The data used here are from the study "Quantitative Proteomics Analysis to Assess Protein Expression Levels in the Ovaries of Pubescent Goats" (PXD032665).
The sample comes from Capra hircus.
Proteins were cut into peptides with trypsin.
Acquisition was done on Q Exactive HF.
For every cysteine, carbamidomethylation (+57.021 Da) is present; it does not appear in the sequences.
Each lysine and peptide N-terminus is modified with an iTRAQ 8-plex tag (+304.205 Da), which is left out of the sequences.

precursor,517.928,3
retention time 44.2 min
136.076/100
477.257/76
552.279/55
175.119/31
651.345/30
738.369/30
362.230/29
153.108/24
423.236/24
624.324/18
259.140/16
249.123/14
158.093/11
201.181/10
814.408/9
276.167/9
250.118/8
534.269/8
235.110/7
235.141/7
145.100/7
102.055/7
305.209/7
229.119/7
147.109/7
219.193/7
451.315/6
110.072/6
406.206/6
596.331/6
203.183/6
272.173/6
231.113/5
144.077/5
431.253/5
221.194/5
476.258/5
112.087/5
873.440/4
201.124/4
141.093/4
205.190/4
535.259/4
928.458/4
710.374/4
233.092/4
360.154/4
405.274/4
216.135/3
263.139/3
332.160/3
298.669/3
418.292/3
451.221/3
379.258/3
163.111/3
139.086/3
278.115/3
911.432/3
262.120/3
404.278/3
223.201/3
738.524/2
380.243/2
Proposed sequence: GN(deam)FNYVEFTR
Match confidence: firm
Mods: deamidation on N2; Matched intensity: 75%; Cleavages seen: 9 of 9; Observed mass: 1550.762 Da
Marked peaks: immonium Y at 136.076 | b2 at 477.257 | y4 at 552.279 | y1 at 175.119 | y5 at 651.345 | b4 at 738.369 | b1 at 362.230 | y3 at 423.236 | b3 at 624.324 | y2-NH3 at 259.140 | int(FT) at 249.123 | y1-NH3 at 158.093 | y6 at 814.408 | y2 at 276.167 | int(NY-CO) at 250.118 | y4-H2O at 534.269 | immonium E at 102.055 | int(VE) at 229.119 | y3-NH3 at 406.206 | a3 at 596.331 | int(FT-H2O) at 231.113 | immonium R-NH3 at 112.087 | int(VE-CO) at 201.124 | y4-NH3 at 535.259 | y7 at 928.458 | a4 at 710.374 | int(YV) at 263.139 | int(NY) at 278.115 | y7-NH3 at 911.432 | int(FN) at 262.120